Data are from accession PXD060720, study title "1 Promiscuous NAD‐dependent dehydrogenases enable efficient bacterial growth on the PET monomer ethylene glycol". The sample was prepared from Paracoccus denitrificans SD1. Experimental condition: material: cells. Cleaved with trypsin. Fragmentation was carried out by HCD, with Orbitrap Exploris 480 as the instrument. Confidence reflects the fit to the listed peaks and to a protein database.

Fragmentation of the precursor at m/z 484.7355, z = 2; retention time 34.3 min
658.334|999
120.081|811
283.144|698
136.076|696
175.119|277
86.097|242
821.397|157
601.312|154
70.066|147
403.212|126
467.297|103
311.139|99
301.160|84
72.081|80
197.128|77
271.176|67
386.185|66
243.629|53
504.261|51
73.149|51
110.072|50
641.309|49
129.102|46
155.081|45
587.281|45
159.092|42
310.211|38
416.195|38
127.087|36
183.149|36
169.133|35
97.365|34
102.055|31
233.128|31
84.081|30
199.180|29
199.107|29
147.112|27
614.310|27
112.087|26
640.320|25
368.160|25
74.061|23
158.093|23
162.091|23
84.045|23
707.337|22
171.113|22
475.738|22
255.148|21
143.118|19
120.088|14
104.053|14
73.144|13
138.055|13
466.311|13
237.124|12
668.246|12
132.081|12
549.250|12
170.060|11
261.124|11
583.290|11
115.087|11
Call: FYGPTPMR
Probability: 99%
Could also be: none
Error: -2.2 ppm
Bonds covered: 6 of 7
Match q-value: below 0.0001
Taxon: Paracoccus denitrificans
Observed mass: 967.456 Da
Matched peaks: 175.12 = y1 +R, 403.21 = y3 +PM, 504.26 = y4 +T, 601.31 = y5 +P, 301.16 = y5 2+, 658.33 = y6 +G, 821.40 = y7 +Y, 311.14 = b2 +FY, 368.16 = b3 +G, 158.09 = y1-NH3, 386.19 = y3-NH3, 243.63 = y4-H2O 2+, 640.32 = y6-H2O, 641.31 = y6-NH3, 283.14 = a2, 127.09 = int(GP-CO), 155.08 = int(GP), 171.11 = int(PT-CO), 199.11 = int(PT), 70.07 = P immonium, 74.06 = T immonium, 104.05 = M immonium, 112.09 = R-NH3 immonium, 120.08 = F immonium, 136.08 = Y immonium